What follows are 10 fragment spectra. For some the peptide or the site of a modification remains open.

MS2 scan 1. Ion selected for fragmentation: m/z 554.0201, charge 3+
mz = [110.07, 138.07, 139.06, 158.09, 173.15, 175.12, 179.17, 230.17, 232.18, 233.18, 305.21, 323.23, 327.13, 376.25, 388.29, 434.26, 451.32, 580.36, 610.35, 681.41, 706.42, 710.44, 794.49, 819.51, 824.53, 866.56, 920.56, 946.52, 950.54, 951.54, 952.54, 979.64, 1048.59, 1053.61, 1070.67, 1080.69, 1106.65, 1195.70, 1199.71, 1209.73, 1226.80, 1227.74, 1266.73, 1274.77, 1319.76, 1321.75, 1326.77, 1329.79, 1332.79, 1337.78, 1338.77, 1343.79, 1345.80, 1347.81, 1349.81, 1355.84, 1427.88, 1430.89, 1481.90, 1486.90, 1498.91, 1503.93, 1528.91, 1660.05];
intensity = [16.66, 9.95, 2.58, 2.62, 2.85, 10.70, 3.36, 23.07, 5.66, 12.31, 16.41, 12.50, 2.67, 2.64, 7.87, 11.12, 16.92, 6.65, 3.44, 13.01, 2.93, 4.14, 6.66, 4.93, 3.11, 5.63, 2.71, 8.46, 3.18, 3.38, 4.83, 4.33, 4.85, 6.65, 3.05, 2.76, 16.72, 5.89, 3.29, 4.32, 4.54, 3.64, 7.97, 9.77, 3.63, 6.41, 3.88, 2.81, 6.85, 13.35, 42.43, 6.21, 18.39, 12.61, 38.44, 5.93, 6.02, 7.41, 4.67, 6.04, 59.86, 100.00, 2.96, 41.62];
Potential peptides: unidentified

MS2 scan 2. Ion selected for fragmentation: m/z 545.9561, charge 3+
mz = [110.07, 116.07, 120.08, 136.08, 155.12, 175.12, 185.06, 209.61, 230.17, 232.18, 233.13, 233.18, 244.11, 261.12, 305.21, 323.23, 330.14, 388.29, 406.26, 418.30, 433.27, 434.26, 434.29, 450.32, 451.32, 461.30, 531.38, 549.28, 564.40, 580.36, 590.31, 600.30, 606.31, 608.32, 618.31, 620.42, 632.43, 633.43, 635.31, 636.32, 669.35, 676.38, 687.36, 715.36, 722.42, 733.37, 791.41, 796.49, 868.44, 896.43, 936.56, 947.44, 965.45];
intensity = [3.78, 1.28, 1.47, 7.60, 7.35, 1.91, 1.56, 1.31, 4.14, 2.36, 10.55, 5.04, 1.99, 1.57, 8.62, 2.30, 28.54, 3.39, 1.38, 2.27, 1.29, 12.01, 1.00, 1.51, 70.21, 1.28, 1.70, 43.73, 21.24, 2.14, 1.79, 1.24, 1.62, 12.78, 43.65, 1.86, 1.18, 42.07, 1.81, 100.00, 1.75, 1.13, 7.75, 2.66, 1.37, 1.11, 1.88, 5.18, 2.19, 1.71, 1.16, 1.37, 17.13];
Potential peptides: {"(+304.21)-EDELSFC(+57.02)K(+304.21)": "tentative, 45%"}
Assignments: y1 at 451.32; b1 at 434.26; b2 at 549.28; b4 at 791.41; y1-17 at 434.29; a1 at 406.26; F immonium at 120.08; tag ion at 305.21

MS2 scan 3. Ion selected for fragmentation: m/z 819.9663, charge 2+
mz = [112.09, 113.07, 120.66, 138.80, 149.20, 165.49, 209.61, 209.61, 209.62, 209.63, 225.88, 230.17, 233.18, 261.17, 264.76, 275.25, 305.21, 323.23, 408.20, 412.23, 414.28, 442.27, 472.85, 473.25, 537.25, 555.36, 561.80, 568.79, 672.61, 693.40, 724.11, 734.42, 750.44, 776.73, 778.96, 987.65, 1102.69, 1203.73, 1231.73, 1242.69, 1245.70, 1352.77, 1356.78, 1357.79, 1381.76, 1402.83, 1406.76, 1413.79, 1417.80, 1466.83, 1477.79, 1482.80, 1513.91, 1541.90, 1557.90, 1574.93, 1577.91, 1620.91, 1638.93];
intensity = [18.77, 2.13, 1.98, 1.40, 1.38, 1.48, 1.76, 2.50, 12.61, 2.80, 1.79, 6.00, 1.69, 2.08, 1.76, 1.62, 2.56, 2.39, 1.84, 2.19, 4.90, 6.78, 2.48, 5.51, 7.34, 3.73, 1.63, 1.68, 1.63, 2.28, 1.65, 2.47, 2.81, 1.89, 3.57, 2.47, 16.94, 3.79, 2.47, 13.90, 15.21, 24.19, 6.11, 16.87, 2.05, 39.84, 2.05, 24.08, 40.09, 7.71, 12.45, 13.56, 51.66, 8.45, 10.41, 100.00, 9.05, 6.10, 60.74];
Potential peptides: none found

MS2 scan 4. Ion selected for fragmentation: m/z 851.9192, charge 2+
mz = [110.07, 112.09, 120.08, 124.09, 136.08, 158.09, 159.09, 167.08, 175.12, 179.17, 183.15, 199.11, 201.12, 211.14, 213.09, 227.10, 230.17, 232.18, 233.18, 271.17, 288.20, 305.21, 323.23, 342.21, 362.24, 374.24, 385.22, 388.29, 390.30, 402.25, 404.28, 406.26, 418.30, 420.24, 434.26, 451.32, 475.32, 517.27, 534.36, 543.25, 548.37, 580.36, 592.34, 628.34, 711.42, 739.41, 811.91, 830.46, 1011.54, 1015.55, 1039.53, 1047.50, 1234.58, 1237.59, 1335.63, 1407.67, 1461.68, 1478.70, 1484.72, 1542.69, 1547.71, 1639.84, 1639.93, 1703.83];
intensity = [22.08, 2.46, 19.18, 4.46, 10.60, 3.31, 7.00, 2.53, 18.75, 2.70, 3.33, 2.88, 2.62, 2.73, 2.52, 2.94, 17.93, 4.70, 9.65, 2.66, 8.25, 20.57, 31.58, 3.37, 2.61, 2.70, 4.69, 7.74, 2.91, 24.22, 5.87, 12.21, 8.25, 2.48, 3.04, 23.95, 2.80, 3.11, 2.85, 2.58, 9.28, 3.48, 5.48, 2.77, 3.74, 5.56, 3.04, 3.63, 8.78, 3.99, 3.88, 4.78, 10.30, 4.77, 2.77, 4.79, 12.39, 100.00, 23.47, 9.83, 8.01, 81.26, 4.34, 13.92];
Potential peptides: {"(+304.21)-TWFNWM(+15.99)DNIR": "firm, 98%"}
Assignments: y1 at 175.12; y2 at 288.20; y3 at 402.25; y4 at 517.27; b1 at 406.26; b2 at 592.34; b3 at 739.41; b5 at 1039.53; y1-17 at 158.09; y2-17 at 271.17; y3-17 at 385.22; y8-64 at 1047.50; b7-64 at 1237.59; a3 at 711.42; a5 at 1011.54; R-17 immonium at 112.09; F immonium at 120.08; W immonium at 159.09; tag ion at 305.21

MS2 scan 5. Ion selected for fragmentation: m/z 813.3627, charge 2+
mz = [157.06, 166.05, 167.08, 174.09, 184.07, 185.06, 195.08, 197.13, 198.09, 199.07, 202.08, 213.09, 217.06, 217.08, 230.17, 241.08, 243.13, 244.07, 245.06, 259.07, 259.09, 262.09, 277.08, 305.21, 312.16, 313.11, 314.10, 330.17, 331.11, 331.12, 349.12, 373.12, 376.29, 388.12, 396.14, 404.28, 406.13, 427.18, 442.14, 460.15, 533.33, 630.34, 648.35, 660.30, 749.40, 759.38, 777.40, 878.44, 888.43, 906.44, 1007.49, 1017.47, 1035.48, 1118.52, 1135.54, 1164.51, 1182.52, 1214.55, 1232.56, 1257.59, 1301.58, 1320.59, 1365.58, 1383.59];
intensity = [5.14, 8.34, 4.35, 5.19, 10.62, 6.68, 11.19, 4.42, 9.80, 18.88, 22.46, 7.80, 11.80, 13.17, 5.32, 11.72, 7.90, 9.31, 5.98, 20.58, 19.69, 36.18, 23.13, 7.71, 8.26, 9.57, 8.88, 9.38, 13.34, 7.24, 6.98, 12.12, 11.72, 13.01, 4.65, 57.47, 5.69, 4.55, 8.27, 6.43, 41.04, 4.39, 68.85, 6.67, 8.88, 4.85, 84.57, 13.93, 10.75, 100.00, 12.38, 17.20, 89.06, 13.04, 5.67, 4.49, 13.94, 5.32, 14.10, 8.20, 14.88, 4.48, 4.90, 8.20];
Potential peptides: none found

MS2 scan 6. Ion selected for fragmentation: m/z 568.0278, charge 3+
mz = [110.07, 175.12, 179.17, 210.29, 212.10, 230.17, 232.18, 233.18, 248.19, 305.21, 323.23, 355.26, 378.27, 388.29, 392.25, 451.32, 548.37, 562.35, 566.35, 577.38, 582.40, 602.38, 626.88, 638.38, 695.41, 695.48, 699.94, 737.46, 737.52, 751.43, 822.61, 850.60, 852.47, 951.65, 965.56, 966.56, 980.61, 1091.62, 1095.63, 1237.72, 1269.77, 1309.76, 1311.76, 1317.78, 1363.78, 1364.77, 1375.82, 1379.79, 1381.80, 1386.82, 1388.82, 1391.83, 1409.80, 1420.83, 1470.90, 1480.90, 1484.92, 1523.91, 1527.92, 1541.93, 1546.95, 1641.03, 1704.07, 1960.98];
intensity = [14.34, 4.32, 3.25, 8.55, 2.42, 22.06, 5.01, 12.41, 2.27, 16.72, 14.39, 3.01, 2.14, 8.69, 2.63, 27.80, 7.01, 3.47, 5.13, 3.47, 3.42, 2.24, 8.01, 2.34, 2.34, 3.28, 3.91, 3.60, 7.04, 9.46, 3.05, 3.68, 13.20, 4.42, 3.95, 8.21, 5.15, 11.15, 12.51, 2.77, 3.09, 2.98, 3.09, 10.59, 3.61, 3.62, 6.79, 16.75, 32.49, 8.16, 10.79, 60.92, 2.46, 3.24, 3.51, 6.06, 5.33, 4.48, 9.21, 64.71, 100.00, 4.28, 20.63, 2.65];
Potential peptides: {"(+304.21)-K(+304.21)LTGGADK(+304.21)": "fair, 80%"}
Assignments: y1 at 451.32; y2 at 566.35; y5 at 751.43; y6 at 852.47; y7 at 965.56; b1 at 737.52; b2 at 850.60; b3 at 951.65; a2 at 822.61; precursor-17^3 at 562.35; tag ion at 305.21

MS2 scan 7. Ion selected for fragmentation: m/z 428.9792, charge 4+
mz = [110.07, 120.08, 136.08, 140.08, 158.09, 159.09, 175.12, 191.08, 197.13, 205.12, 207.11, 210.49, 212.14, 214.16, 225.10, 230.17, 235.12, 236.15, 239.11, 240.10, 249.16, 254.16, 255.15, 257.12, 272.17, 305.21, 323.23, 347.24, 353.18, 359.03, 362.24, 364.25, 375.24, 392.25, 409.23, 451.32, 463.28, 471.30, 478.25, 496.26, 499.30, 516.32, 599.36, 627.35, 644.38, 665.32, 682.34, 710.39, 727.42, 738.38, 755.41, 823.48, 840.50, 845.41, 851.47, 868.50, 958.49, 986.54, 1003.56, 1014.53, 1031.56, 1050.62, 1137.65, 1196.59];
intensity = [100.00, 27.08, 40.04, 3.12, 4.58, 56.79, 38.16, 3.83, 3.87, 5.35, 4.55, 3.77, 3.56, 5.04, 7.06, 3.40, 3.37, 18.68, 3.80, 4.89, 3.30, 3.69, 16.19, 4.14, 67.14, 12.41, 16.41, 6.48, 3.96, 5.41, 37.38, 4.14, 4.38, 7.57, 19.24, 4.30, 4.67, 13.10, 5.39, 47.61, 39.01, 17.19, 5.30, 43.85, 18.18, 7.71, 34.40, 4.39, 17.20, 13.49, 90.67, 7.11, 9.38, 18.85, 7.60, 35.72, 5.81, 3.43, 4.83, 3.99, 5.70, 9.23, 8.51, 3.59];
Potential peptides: none found

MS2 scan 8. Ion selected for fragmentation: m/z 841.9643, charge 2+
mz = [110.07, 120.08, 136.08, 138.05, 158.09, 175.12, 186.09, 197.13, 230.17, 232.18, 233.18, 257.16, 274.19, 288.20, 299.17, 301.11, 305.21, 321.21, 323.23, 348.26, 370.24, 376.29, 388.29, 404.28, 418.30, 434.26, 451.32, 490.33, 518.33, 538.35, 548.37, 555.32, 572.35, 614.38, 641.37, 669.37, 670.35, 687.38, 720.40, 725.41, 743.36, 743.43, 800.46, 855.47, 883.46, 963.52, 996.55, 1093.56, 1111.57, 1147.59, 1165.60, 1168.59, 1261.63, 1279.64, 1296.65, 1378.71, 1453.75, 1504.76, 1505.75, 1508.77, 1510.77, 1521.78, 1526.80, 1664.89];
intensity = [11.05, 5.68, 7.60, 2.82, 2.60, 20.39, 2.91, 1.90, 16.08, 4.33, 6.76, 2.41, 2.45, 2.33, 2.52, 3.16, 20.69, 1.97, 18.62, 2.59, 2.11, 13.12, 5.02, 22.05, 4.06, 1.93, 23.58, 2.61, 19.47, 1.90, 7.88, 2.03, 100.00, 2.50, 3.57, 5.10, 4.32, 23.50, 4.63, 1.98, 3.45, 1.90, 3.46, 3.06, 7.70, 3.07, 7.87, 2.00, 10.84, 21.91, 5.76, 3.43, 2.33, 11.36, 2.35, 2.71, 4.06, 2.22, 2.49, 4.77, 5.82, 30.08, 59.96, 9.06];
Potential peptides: not identified

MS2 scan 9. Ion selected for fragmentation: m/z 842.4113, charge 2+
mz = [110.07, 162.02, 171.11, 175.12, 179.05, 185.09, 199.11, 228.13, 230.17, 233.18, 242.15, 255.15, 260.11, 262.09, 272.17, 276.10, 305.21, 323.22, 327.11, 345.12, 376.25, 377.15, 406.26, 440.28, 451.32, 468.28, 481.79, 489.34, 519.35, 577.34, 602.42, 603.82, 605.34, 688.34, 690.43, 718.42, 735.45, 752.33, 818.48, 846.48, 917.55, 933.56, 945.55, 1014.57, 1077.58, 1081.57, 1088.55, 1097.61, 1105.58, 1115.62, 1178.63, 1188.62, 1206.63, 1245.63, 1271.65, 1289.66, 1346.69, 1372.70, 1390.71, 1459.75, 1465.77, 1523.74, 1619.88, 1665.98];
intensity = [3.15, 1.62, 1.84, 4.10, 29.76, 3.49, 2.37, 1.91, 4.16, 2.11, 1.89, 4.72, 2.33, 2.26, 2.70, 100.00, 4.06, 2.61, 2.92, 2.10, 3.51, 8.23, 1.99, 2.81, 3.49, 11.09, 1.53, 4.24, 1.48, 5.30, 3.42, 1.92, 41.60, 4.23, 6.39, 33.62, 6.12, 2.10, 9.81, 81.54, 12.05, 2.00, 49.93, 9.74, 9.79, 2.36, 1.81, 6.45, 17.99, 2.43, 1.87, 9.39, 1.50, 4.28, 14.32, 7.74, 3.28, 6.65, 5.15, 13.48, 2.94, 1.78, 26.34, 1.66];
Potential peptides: unidentified

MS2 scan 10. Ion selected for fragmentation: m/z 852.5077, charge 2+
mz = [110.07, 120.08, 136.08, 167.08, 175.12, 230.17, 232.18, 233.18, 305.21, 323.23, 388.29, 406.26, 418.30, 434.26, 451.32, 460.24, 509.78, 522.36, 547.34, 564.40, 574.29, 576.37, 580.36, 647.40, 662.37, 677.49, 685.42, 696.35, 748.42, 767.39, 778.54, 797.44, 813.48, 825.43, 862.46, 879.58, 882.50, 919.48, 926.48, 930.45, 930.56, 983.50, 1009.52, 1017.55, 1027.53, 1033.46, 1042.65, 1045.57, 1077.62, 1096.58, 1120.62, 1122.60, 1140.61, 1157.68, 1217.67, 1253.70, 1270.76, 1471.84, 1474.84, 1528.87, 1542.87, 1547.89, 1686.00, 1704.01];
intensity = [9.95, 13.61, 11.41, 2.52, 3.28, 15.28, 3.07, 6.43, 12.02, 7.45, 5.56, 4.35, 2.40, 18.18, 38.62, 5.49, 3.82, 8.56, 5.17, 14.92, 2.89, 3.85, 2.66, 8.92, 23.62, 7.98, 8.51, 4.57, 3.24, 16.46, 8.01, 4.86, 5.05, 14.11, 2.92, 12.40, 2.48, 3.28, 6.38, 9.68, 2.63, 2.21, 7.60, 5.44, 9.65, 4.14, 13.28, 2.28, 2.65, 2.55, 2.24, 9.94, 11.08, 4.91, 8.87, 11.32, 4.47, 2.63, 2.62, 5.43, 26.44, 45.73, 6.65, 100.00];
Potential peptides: {"(+304.21)-EDLTYTLIK(+304.21)": "tentative, 55%", "(+304.21)-EDTLYTLIK(+304.21)": "speculative, 20%"}
Assignments (top candidate): y1 at 451.32; y2 at 564.40; y3 at 677.49; y4 at 778.54; y6 at 1042.65; y8 at 1270.76; b1 at 434.26; b3 at 662.37; b5 at 926.48; b6 at 1027.53; b7 at 1140.61; b8 at 1253.70; b6-18 at 1009.52; b7-18 at 1122.60; a1 at 406.26; precursor at 1704.01; Y immonium at 136.08; tag ion at 305.21

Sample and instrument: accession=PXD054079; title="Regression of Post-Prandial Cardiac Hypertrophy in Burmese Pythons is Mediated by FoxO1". Biological source: Python bivittatus. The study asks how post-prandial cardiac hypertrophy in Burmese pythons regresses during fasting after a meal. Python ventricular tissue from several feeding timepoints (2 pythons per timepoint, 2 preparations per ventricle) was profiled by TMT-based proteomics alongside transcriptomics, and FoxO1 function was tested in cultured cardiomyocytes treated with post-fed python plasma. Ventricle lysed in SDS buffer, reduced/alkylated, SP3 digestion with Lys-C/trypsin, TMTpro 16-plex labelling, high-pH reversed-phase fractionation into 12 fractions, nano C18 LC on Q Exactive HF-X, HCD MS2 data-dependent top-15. Digested with trypsin. The mass spectrometer was Q Exactive HF-X. Fragment peaks have been charge-reduced to 1+ wherever their charge could be determined.